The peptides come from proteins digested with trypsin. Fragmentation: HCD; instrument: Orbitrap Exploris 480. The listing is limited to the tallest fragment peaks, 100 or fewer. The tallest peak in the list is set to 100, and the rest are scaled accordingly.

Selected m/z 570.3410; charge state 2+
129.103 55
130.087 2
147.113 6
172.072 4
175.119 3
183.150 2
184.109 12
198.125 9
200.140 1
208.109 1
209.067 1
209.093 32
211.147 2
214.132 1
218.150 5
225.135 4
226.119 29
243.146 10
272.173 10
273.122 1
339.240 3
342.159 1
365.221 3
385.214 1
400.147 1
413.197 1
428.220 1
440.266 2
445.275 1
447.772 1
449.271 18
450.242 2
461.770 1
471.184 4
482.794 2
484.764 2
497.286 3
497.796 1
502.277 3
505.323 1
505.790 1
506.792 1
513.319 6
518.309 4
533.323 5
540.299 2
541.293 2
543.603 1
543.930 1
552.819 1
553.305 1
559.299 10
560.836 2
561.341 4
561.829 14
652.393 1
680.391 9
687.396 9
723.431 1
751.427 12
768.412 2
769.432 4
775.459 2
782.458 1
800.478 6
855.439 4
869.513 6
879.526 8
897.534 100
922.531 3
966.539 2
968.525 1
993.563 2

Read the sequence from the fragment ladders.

Neutral precursor mass: 1138.667 Da, from m/z 570.3410 at charge 2+.

y-ion ladder, read starting at the C-terminus, from H2O plus a proton (19.018):
y1 147.113: +128.095 = K
y2 218.150: +71.037 = A
y3 365.221: +147.071 = F
y4 502.277: +137.056 = H
y5 559.299: +57.022 = G
y6 687.396: +128.097 = K
y7 800.478: +113.082 = L/I
y8 897.534: +97.056 = P
Beyond the last y ion, up to the whole peptide (MH+): 242.14 = a gap that may be E + L/I, or K + N (this step gives no order)

The b-ion series, read from the N-terminus, with a start of 1.007 (one proton):
b2 243.146: +242.139 = a gap that may be E + L/I, or K + N (this step gives no order)
b(n) 775.459: +532.313 = an open gap
b(n) 922.531: +147.072 = F
b(n) 993.563: +71.032 = A
End of the b ladder to MH+ - H2O: 128.10 = K

Combined: <242.139>PLKGHFAK. These steps give only the mass of each gap. Mass does not tell L from I, so L stands for either.

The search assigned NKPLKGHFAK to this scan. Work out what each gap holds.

NK weighs 242.138, for the gap of 242.139.
Its calculated mass is 1138.661 Da, and the precursor gives 1138.667.

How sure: very high, 99%
Assigned peaks:
- 129.10: y1-H2O
- 130.09: y1-NH3
- 147.11: y1
- 183.15: internal-PL-CO
- 200.14: y2-H2O
- 211.15: internal-PL
- 218.15: y2
- 225.14: b2-H2O
- 226.12: b2-NH3
- 243.15: b2
- 339.24: internal-KPL
- 342.16: internal-GHF
- 365.22: y3
- 413.20: internal-GHFA
- 449.27: y8++
- 461.77: b8++
- 497.29: b9++
- 502.28: y4
- 513.32: y9++
- 533.32: internal-PLKGH
- 559.30: y5
- 561.34: prec-H2O++
- 561.83: prec-NH3++
- 680.39: internal-PLKGHF
- 687.40: y6
- 775.46: b7
- 800.48: y7
- 897.53: y8
- 922.53: b8
- 993.56: b9